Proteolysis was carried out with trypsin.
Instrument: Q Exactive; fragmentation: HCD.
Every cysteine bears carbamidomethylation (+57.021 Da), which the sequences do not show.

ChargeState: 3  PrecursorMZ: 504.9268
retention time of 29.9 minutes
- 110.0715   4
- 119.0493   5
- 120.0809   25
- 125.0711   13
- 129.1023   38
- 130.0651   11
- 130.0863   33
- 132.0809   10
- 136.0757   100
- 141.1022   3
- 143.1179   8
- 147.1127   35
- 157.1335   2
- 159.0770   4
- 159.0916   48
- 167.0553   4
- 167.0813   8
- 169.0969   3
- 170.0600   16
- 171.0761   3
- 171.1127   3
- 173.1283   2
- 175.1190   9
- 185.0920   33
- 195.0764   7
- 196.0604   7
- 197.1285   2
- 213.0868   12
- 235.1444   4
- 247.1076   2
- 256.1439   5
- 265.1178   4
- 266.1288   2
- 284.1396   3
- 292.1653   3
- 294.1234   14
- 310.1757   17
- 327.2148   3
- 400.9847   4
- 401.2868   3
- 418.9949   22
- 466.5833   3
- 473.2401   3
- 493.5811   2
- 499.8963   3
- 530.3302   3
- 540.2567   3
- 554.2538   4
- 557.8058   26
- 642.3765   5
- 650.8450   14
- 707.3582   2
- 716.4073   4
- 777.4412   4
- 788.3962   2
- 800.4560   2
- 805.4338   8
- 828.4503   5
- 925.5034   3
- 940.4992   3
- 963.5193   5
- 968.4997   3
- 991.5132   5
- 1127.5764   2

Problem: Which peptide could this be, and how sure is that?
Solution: DPWGIRPAFYYK [99%]

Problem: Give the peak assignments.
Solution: 136.0757 imm(Y) | 159.0916 imm(W) | 129.1023 y1-H2O | 147.1127 y1 | 130.0863 y1-NH3 | 185.0920 a2 | 557.8058 y9(2+) | 120.0809 imm(F) | 310.1757 y2 | 650.8450 y10(2+) | 213.0868 b2 | 143.1179 internal GI-CO | 195.0764 b2-H2O | 256.1439 internal PW-CO | 327.2148 internal GIR | 169.0969 internal PA | 466.5833 y11(3+) | 284.1396 internal PW | 141.1022 internal PA-CO | 292.1653 y2-H2O | 171.1127 internal GI | 473.2401 y3 | 707.3582 b6-H2O | 788.3962 y6